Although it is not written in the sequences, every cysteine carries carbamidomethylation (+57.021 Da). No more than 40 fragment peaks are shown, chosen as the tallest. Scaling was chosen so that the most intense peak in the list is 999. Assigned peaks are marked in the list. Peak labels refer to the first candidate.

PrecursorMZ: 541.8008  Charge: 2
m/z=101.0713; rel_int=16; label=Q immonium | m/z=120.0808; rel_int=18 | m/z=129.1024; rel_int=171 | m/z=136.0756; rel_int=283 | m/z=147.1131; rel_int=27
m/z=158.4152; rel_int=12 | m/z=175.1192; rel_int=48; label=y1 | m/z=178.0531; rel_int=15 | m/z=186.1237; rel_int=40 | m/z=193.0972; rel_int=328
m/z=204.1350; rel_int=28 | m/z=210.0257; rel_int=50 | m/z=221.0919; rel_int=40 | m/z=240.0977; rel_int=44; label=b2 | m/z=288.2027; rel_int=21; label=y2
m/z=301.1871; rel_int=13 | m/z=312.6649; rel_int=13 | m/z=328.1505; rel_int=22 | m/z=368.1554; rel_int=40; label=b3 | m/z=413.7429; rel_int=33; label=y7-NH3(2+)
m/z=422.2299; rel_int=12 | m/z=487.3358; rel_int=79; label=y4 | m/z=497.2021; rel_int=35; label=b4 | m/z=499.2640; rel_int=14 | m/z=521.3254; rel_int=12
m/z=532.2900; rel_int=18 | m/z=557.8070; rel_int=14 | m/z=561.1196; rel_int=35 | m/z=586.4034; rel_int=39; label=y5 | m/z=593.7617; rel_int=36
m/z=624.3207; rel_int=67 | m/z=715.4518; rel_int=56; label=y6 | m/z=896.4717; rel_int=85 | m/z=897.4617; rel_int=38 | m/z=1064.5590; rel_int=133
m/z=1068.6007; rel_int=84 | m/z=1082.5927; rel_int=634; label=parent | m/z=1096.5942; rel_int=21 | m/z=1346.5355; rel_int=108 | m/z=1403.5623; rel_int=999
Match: [Gln->pyro-Glu]-QQQEVAKLR
Confidence in the match: fairly high
Also possible: none
PTMs: cyclisation to pyroglutamate on the N-terminus
Chemical formula: C46H79N15O15
Error: -0.9 ppm
Intensity explained: 28%
Bond coverage: 6 of 8
Species: Escherichia coli
Precursor neutral mass: 1081.587 Da
Stretches of unproven order: Q1-Q2, A6-K7

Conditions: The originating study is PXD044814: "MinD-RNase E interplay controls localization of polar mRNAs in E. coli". Sample origin: Escherichia coli. The peptides come from proteins digested with trypsin. The peptides were measured on Q Exactive Plus. Peaks come from MaxQuant's processed lists, in which most multiply charged fragments are given as 1+.